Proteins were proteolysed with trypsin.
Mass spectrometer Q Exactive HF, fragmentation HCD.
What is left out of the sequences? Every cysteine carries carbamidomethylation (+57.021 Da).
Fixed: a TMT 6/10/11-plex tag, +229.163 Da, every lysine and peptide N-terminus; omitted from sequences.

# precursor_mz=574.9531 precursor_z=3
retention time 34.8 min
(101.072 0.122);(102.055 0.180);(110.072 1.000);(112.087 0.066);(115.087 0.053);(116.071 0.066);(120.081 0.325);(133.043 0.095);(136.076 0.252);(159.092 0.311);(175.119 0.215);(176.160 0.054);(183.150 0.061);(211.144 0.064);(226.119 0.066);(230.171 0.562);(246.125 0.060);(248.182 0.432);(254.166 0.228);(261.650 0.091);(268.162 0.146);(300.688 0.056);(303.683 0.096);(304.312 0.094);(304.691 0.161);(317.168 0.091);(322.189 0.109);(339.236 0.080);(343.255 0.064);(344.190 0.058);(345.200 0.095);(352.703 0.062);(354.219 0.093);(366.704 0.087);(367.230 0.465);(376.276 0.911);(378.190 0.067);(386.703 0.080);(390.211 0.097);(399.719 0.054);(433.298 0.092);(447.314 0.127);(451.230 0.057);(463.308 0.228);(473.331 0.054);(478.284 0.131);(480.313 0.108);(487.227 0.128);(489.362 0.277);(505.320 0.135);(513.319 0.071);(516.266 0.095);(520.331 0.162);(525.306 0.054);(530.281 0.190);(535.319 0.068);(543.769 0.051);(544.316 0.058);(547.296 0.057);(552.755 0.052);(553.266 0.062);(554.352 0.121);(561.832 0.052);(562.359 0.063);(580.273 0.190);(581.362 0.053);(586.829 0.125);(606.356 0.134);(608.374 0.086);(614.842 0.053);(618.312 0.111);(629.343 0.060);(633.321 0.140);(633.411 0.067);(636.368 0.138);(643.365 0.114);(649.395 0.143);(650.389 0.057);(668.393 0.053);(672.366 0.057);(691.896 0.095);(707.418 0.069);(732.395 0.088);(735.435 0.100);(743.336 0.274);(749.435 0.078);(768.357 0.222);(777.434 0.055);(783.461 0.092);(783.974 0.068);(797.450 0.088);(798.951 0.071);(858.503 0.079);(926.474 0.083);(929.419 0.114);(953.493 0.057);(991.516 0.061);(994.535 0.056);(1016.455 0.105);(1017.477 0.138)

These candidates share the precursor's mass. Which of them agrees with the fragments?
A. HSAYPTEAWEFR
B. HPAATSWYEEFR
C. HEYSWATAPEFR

B
The number of matched b and y ions is 7 for A, 13 for B and 5 for C.

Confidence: 99%
Matched peaks: y1 +R = 175.12; y2 +F = 322.19; y3 +E = 451.23; y3^2 = 226.12; y4 +E = 580.27; y5 +Y = 743.34; y6 +W = 929.42; y7 +S = 1016.46; b1 +H = 367.23; b3 +PA = 535.32; b3^2 = 268.16; b4 +A = 606.36; b4^2 = 303.68; b5-H2O^2 = 345.20; a1 = 339.24; imm. E = 102.06; imm. H = 110.07; imm. R-NH3 = 112.09; imm. F = 120.08; imm. Y = 136.08; imm. W = 159.09; intact tag = 230.17